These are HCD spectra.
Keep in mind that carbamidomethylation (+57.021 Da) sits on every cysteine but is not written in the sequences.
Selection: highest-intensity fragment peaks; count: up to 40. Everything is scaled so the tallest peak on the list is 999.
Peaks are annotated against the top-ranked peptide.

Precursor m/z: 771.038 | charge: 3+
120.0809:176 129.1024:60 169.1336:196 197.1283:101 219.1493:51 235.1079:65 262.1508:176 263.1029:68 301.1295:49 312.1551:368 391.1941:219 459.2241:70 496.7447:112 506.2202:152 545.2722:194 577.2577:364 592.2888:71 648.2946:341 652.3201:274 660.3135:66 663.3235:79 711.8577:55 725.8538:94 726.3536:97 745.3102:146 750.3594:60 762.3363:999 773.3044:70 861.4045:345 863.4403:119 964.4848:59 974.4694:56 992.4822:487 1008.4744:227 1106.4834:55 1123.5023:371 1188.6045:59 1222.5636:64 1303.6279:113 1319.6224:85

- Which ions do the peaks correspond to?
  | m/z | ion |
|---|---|
| 262.1508 | y2+ |
| 391.1941 | y3+ |
| 506.2202 | y4+ |
| 577.2577 | y5+ |
| 648.2946 | y6+ |
| 762.3363 | y7+ |
| 861.4045 | y8+ |
| 1008.4744 | y9+ |
| 1123.5023 | y10+ |
| 1222.5636 | y11+ |
| 1319.6224 | y12+ |
| 660.3135 | y12++ |
| 592.2888 | b4+ |
| 663.3235 | b5+ |
| 750.3594 | b6+ |
| 863.4403 | b7+ |
| 992.4822 | b8+ |
| 496.7447 | b8++ |
| 545.2722 | b9++ |
| 1188.6045 | b10+ |
| 1303.6279 | b11+ |
| 652.3201 | b11++ |
| 725.8538 | b12++ |
| 745.3102 | y7-NH3+ |
| 1106.4834 | y10-NH3+ |
| 974.4694 | b8-H2O+ |
| 964.4848 | a8+ |
| 169.1336 | internal PV-CO |
| 197.1283 | internal PV |
| 235.1079 | internal DF-CO |
| 263.1029 | internal DF |
| 301.1295 | internal YH |
| 312.1551 | internal PVD |
| 459.2241 | internal PVDF |
| 120.0809 | immonium F |
| 726.3536 | b12++ isotope |

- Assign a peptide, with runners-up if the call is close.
  KYYHASLEPVDFVNAADESR
Estimated confidence: firm
Also possible: none close

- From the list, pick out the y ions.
  y2, y3, y4, y5, y6, y7, y8, y9, y10, y11 and y12.

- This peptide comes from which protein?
  Serpin B13 (SERPINB13, Q9UIV8), residues 126 to 145.